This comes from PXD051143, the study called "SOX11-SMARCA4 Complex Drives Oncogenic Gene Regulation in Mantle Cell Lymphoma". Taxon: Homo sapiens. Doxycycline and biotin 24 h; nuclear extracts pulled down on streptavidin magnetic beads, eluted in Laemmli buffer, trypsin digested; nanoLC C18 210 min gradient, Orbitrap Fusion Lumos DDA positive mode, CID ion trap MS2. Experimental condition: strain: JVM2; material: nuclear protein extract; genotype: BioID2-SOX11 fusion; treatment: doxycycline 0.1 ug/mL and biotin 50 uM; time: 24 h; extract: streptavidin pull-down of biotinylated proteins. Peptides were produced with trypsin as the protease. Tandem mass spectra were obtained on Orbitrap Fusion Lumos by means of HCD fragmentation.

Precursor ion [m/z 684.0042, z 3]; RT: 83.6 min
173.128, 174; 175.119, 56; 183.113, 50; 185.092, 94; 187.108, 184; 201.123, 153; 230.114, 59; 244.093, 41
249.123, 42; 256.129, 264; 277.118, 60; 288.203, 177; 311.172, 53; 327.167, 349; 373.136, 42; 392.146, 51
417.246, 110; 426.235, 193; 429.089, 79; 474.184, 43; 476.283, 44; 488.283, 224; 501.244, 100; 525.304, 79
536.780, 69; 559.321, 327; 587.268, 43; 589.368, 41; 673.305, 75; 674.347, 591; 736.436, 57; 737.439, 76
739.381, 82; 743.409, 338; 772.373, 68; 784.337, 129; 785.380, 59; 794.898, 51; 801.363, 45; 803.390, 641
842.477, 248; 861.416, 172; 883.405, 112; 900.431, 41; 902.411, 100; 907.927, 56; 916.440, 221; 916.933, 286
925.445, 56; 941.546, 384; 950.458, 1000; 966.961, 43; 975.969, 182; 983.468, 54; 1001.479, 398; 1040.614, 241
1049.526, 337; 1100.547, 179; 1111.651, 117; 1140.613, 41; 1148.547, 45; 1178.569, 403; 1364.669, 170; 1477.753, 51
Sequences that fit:
1. VTQDELK[Carboxymethyl]EVFEDAAEIR [leaning]
Ion assignments: 173.128 -> a2+ | 175.119 -> y1+ | 183.113 -> b2-H2O+ | 201.123 -> b2+ | 230.114 -> internal TQ | 244.093 -> internal QD | 249.123 -> internal FE-CO | 277.118 -> internal FE | 288.203 -> y2+ | 311.172 -> b3-H2O+ | 373.136 -> internal QDE | 392.146 -> internal FED | 417.246 -> y3+ | 474.184 -> internal TQDE | 488.283 -> y4+ | 501.244 -> b8++ | 559.321 -> y5+ | 674.347 -> y6+ | 739.381 -> y12++ | 785.380 -> y7-H2O+ | 794.898 -> y13-H2O++ | 803.390 -> y7+ | 861.416 -> y14++ | 916.440 -> y15-H2O++ | 916.933 -> y15-NH3++ | 925.445 -> y15++ | 950.458 -> y8+ | 966.961 -> y16-H2O++ | 975.969 -> y16++ | 983.468 -> b8-H2O+ | 1001.479 -> b8+ | 1049.526 -> y9+ | 1100.547 -> b9+ | 1178.569 -> y10+ | 1364.669 -> y11+ | 1477.753 -> y12+